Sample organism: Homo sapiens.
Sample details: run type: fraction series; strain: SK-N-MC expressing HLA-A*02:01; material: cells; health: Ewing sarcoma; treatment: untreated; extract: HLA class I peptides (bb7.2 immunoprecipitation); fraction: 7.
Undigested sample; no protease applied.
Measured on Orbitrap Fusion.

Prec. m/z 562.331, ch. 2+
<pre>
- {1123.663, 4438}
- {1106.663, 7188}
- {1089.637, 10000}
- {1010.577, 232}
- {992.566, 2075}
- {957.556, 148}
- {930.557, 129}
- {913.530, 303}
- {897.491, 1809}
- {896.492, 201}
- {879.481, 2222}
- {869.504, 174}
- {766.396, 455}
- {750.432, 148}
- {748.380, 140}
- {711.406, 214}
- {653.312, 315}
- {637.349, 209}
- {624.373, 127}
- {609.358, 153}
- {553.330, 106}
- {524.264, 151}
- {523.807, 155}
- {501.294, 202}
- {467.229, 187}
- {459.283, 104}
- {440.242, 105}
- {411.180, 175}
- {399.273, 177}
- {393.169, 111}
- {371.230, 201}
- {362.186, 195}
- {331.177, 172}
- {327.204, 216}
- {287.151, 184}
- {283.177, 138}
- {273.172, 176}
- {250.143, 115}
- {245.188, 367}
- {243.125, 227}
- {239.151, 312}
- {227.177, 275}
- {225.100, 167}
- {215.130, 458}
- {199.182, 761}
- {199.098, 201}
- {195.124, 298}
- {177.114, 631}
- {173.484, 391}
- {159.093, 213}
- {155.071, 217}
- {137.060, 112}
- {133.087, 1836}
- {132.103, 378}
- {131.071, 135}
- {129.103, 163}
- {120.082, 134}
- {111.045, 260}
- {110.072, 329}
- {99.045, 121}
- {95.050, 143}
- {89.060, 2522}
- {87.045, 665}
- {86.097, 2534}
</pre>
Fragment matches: Imm-L/I at 86.097, Imm-H at 110.072, y1 at 132.103, Imm-W at 159.093, a2 at 199.182, b2 at 227.177, y2 at 245.188, WSH-H2O internal at 393.169, WSH internal at 411.180, b7^2 at 440.242, SHLE internal at 467.229, LWSH internal at 524.264, prec-H2O^2 at 553.330, a5 at 609.358, y5 at 624.373, b5 at 637.349, y6 at 711.406, b6 at 750.432, b7 at 879.481, y7 at 897.491, b8 at 992.566, y8 at 1010.577, prec at 1123.663
Sequences that fit: {"ILWSHLELL": "near certain"}
Chemical formula: C55H86N12O13 | Calculated mass: 1122.6437 Da | Share of listed intensity explained: 37% | Cleavages seen: 8 of 8 | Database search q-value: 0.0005 | Taxon: Homo sapiens | Neutral mass: 1122.647 Da | Residues the ladder does not order: none